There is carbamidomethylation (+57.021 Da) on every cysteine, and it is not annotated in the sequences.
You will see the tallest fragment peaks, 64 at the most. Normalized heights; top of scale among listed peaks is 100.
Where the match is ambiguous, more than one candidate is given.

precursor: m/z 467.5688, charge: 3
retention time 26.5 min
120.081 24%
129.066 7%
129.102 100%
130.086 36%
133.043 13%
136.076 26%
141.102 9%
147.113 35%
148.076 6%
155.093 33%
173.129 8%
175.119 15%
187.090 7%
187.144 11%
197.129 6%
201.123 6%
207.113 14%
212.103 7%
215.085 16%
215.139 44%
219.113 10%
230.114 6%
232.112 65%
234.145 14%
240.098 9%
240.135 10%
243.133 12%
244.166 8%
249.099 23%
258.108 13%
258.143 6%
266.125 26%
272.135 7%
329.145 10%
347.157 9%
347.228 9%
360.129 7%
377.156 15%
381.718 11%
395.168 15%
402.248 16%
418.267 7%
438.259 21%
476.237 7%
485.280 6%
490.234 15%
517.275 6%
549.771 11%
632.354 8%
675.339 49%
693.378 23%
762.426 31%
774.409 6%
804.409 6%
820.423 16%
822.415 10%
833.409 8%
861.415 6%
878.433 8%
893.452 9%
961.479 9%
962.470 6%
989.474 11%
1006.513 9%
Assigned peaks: 147.113 is y1 +K; 822.415 is y6; 893.452 is y7 +A; 266.125 is b2 +HQ; 395.168 is b3 +E; 490.234 is b8++; 129.102 is y1-H2O; 130.086 is y1-NH3; 258.143 is y2-NH3; 249.099 is b2-NH3; 377.156 is b3-H2O; 120.081 is immonium F
Candidate peptides: {"HQEIADREFQK": "very strong"}
Formula: C60H93N19O20
Precursor mass error: +0.1 ppm
Intensity explained: 31%
Bond coverage: 6 of 10
Order not shown by the fragments: H1-Q2, D6-E8, F9-Q10

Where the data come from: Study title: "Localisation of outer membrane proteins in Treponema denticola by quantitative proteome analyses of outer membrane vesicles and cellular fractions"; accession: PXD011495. Taxon: Treponema denticola ATCC 35405. Proteolysis: trypsin. MS2 spectra: HCD, acquired on Q Exactive.